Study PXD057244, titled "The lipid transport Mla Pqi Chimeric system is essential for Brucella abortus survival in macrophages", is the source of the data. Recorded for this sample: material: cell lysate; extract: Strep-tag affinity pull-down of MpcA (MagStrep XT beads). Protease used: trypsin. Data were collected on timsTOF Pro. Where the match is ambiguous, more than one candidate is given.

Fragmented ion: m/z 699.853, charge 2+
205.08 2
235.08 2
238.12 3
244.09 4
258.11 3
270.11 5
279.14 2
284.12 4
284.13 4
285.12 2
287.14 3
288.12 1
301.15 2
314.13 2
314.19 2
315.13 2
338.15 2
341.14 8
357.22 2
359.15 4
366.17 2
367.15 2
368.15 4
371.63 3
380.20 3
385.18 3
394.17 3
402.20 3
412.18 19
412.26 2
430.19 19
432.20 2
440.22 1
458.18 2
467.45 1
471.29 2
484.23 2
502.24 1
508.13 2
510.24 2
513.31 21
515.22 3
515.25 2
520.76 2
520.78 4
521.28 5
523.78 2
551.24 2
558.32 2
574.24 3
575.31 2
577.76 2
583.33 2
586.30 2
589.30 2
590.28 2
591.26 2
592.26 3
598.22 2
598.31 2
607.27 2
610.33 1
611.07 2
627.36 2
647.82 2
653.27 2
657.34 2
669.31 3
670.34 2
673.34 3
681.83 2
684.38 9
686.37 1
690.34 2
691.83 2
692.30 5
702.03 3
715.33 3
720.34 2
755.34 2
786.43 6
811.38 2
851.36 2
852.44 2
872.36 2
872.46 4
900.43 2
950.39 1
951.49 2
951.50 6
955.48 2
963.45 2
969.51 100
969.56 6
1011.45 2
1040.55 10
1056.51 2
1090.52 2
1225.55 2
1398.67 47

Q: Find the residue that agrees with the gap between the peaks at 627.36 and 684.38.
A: Gap of 57.02 observed, consistent with residue mass 57.02 for glycine (G).

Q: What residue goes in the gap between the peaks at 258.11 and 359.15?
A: The two peaks differ by 101.04; this matches threonine (T), residue mass 101.05.

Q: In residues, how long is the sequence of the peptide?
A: The peptide is 14 residues long.

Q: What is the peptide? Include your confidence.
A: AGETAPSTGNPLQR, firm

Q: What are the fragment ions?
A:
- b3, 258.11
- internal-GET-18, 270.11
- internal-GET, 288.12
- b4-18, 341.14
- b4, 359.15
- a5, 402.20
- b5-18, 412.18
- b5, 430.19
- y4, 513.31
- y10^2+, 520.78
- y5-17, 610.33
- y5, 627.36
- y6, 684.38
- b8, 715.33
- y8, 872.46
- y9-18, 951.50
- y9, 969.51
- y10, 1040.55

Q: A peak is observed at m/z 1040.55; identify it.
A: The peak at m/z 1040.55 is y10: the last 10 residues (APSTGNPLQR), charge 1+.